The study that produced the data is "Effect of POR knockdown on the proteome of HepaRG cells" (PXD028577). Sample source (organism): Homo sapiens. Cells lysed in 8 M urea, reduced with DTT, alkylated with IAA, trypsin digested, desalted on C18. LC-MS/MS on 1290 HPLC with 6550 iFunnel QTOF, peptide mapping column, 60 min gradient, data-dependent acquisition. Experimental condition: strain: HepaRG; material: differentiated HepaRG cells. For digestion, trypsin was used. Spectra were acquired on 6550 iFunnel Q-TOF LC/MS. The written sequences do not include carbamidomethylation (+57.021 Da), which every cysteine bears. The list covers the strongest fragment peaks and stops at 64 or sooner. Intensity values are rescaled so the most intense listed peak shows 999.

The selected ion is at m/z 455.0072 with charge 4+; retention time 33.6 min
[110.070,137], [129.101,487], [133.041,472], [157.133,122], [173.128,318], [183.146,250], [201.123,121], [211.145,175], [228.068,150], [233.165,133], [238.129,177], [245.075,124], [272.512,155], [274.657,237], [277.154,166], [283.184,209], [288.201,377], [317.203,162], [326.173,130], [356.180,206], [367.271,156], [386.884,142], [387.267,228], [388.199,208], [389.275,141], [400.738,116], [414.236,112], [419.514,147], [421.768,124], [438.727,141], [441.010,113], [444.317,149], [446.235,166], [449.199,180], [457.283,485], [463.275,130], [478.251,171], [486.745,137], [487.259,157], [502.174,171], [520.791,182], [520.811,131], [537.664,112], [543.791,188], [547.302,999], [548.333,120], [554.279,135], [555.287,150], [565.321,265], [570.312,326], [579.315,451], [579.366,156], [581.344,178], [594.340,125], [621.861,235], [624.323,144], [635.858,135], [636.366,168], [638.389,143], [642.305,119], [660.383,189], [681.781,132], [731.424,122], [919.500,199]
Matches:
* EDPLKGHVPLALCVLR, 99%
Molecular formula: C81H137N23O22S
Precursor error: -1.8 ppm
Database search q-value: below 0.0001
Protein: Acyl-CoA synthetase short-chain family member 3, mitochondrial (ACSS3, Q9H6R3)
Location: 590-605
Neutral mass: 1816.000 Da
Marked peaks:
[110.070,137] [Imm-H], [129.101,487] [n/a], [133.041,472] [Imm-C(cam)], [157.133,122] [n/a], [173.128,318] [n/a], [183.146,250] [n/a], [201.123,121] [n/a], [211.145,175] [n/a], [228.068,150] [n/a], [233.165,133] [n/a], [238.129,177] [n/a], [245.075,124] [b2], [272.512,155] [n/a], [274.657,237] [n/a], [277.154,166] [n/a], [283.184,209] [n/a], [288.201,377] [y2], [317.203,162] [n/a], [326.173,130] [n/a], [356.180,206] [n/a], [367.271,156] [n/a], [386.884,142] [n/a], [387.267,228] [y3], [388.199,208] [n/a], [389.275,141] [n/a], [400.738,116] [n/a], [414.236,112] [y7-NH3++], [419.514,147] [n/a], [421.768,124] [n/a], [438.727,141] [b8++], [441.010,113] [n/a], [444.317,149] [n/a], [446.235,166] [n/a], [449.199,180] [n/a], [457.283,485] [n/a], [463.275,130] [n/a], [478.251,171] [b9-H2O++], [486.745,137] [n/a], [487.259,157] [b9++], [502.174,171] [n/a], [520.791,182] [n/a], [520.811,131] [y9++], [537.664,112] [n/a], [543.791,188] [b10++], [547.302,999] [y4], [548.333,120] [n/a], [554.279,135] [n/a], [555.287,150] [n/a], [565.321,265] [n/a], [570.312,326] [b11-H2O++], [579.315,451] [b11++], [579.366,156] [n/a], [581.344,178] [n/a], [594.340,125] [n/a], [621.861,235] [n/a], [624.323,144] [n/a], [635.858,135] [b12++], [636.366,168] [b12++ iso1], [638.389,143] [n/a], [642.305,119] [n/a], [660.383,189] [y5], [681.781,132] [n/a], [731.424,122] [y6], [919.500,199] [n/a]